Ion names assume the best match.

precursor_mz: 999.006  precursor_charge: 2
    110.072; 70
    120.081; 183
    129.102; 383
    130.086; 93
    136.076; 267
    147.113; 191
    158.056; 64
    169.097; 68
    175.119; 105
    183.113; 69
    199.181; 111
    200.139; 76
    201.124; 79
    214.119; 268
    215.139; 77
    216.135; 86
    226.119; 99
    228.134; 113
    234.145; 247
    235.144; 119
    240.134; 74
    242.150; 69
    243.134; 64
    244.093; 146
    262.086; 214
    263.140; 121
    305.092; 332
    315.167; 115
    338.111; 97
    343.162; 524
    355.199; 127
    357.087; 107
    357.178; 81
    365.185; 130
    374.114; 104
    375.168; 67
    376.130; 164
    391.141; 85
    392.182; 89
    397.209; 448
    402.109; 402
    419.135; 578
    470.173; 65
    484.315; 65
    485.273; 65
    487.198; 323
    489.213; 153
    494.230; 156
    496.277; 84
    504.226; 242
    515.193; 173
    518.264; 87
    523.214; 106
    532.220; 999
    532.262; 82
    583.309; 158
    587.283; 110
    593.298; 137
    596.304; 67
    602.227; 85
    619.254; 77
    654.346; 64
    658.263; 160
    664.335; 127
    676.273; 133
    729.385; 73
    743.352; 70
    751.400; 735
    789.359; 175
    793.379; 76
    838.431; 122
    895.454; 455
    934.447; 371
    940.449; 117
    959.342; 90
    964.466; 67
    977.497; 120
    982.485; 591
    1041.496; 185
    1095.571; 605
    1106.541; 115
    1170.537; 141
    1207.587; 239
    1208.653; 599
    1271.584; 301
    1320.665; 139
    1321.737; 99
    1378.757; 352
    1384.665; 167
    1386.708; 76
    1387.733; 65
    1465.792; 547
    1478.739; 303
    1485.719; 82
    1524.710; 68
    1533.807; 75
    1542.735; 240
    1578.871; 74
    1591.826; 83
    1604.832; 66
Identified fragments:
y(1)-H2O	129.10
y(1)-NH3	130.09
immonium Y	136.08
y(1)	147.11
int PA	169.10
int IS-H2O	183.11
int NI-CO	200.14
int IS	201.12
y(2)-H2O	216.14
int NI	228.13
y(2)	234.15
int VY-CO	235.14
int M(ox)N	262.09
int VY	263.14
int NIS	315.17
int SPAS	343.16
int PASV	355.20
int M(ox)NI	375.17
y(3)	397.21
y(4)	496.28
int PASVY	518.26
y(5)	583.31
y(6)	654.35
y(7)	751.40
y(8)	838.43
y(9)	895.45
y(10)	982.49
y(11)	1095.57
y(12)	1208.65
y(13)	1321.74
y(14)	1378.76
y(15)	1465.79
y(16)	1578.87
Likeliest peptide: (ac)-N(deam)M(ox)NISGIILSGSPASVYSK, probability 75%; alternatively (ac)-NM(ox)N(deam)ISGIILSGSPASVYSK, probability 15%
Same sequence; the site is what is uncertain.

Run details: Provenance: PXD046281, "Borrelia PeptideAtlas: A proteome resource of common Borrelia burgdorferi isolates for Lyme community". Biological source: Borreliella burgdorferi. Recorded for this sample: run type: fraction series; strain: B31-5A4; extract: total proteome, high pH reversed-phase fractionation; fraction: fraction 13.